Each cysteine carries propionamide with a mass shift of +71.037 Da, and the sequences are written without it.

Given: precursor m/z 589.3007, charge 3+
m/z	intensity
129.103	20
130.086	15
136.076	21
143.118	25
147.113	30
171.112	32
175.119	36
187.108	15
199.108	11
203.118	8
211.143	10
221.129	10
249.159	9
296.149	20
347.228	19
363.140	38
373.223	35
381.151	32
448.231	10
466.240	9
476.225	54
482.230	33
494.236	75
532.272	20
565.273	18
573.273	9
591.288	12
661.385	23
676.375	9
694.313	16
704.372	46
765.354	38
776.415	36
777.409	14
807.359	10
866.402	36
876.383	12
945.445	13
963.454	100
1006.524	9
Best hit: [Formyl]-HGGTIPIVPTAEFQDR
Probability: 90%
Cleavages seen: 10 of 15; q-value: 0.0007; Measured neutral mass: 1764.880 Da; Order not fixed by the main ion series: H1-T4, F13-D15
Peaks accounted for: 171.11: int(PT-CO), 175.12: y1, 199.11: int(PT), 211.14: int(IP), 296.15: b6++, 363.14: b4-H2O, 381.15: b4, 466.24: a5, 476.23: b5-H2O, 482.23: y8++, 494.24: b5, 565.27: y4, 573.27: b6-H2O, 591.29: b6, 676.38: a7, 694.31: y5, 704.37: b7, 765.35: y6, 866.40: y7, 945.45: y8-H2O, 963.45: y8

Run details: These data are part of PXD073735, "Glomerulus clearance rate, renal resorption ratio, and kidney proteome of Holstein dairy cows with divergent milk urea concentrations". In terms of species, the sample is from Bos taurus. Experimental condition: strain: German Holstein; material: kidney cortex and medulla; medium: total mixed ration, 15% crude protein. Proteolytic enzyme: trypsin. Instrument | Q Exactive HF.